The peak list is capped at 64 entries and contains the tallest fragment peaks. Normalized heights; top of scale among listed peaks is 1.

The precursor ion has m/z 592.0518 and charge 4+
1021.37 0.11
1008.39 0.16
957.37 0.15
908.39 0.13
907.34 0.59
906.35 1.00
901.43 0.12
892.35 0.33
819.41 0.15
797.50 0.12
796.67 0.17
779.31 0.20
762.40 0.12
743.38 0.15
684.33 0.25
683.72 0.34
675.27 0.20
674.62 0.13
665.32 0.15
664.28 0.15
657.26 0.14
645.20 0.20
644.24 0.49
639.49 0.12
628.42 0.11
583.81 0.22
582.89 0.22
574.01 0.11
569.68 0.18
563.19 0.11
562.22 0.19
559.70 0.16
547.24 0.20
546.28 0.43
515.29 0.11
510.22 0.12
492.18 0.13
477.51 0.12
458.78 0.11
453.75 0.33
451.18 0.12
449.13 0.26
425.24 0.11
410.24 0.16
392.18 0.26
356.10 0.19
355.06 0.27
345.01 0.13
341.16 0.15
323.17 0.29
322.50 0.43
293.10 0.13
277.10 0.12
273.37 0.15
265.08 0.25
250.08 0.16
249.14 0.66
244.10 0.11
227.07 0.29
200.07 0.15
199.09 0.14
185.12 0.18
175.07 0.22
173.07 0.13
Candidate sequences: {"K[Label:13C(6)15N(2)]K[Label:13C(6)15N(2)]LELDGEK[Label:13C(6)15N(2)]ETAPEEPGS[Phospho]PAK[Label:13C(6)15N(2)]": "secure, 99%"}
PTMs: a heavy SILAC label on K1, a heavy SILAC label on K2, a heavy SILAC label on K9, phosphorylation on S18 and a heavy SILAC label on K21; Mass error: +0.6 ppm; Share of listed intensity explained: 24%; Residues whose order the peaks leave open: K1-E4, G7-A12, P13-E15, P16-S18, P19-K21
Assignments:
1021.37 0.11 "?"
1008.39 0.16 "?"
957.37 0.15 "?"
908.39 0.13 "?"
907.34 0.59 "?"
906.35 1.00 "?"
901.43 0.12 "?"
892.35 0.33 "?"
819.41 0.15 "?"
797.50 0.12 "?"
796.67 0.17 "?"
779.31 0.20 "?"
762.40 0.12 "?"
743.38 0.15 "b6"
684.33 0.25 "?"
683.72 0.34 "b12^2+"
675.27 0.20 "?"
674.62 0.13 "?"
665.32 0.15 "?"
664.28 0.15 "?"
657.26 0.14 "?"
645.20 0.20 "y6 isotope"
644.24 0.49 "y6"
639.49 0.12 "b11-H2O^2+"
628.42 0.11 "b5"
583.81 0.22 "?"
582.89 0.22 "?"
574.01 0.11 "?"
569.68 0.18 "?"
563.19 0.11 "?"
562.22 0.19 "?"
559.70 0.16 "?"
547.24 0.20 "?"
546.28 0.43 "y6-H3PO4"
515.29 0.11 "b4"
510.22 0.12 "?"
492.18 0.13 "?"
477.51 0.12 "?"
458.78 0.11 "?"
453.75 0.33 "?"
451.18 0.12 "?"
449.13 0.26 "y5-H3PO4"
425.24 0.11 "?"
410.24 0.16 "?"
392.18 0.26 "y4-H3PO4"
356.10 0.19 "?"
355.06 0.27 "?"
345.01 0.13 "?"
341.16 0.15 "?"
323.17 0.29 "y3"
322.50 0.43 "y6^2+"
293.10 0.13 "?"
277.10 0.12 "?"
273.37 0.15 "?"
265.08 0.25 "?"
250.08 0.16 "?"
249.14 0.66 "?"
244.10 0.11 "?"
227.07 0.29 "?"
200.07 0.15 "?"
199.09 0.14 "?"
185.12 0.18 "?"
175.07 0.22 "?"
173.07 0.13 "?"

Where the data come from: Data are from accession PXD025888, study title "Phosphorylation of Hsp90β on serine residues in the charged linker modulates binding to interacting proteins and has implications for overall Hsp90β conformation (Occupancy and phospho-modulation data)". Species sampled: Homo sapiens. The mass spectrometer was Orbitrap Fusion. Fragments were measured at unit resolution, so match them within 0.5 m/z.